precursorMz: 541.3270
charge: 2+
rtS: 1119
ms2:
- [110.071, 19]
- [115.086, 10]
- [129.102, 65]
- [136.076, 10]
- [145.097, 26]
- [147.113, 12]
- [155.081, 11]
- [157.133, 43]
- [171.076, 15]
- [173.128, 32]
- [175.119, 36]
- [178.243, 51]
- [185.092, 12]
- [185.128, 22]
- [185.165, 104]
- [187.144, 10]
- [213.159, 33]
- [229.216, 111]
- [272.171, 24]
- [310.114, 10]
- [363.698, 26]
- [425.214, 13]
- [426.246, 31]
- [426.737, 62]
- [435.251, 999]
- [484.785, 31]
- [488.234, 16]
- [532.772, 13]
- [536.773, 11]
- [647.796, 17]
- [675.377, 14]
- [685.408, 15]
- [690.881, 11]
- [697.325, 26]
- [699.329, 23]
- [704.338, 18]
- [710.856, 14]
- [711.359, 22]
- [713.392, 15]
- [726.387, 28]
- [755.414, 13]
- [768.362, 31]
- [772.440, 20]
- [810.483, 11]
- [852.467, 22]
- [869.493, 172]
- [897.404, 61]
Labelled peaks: 175.119 is y(1) | 185.092 is int(PS) | 185.165 is a(2) | 213.159 is b(2) | 272.171 is y(2) | 426.246 is y(8)-H2O²⁺ | 426.737 is y(8)-NH3²⁺ | 435.251 is y(8)²⁺ | 484.785 is y(9)²⁺ | 685.408 is y(6) | 755.414 is y(7)-NH3 | 772.440 is y(7) | 810.483 is b(8) | 852.467 is y(8)-NH3 | 869.493 is y(8)
Ranked matches: {"LVPSASVRPR": "high"}
Mods: none | Formula: C47H84N16O13 | Precursor mass error: -0.9 ppm | Cleavages seen: 6 of 9 | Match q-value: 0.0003 | Order taken from the database: A5-R8

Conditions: Sampled organism(s): Homo sapiens. Sample details: material: post mortem brain cortex. Cleavage enzyme: trypsin. Fragmentation by HCD; spectra measured on Orbitrap Fusion Lumos.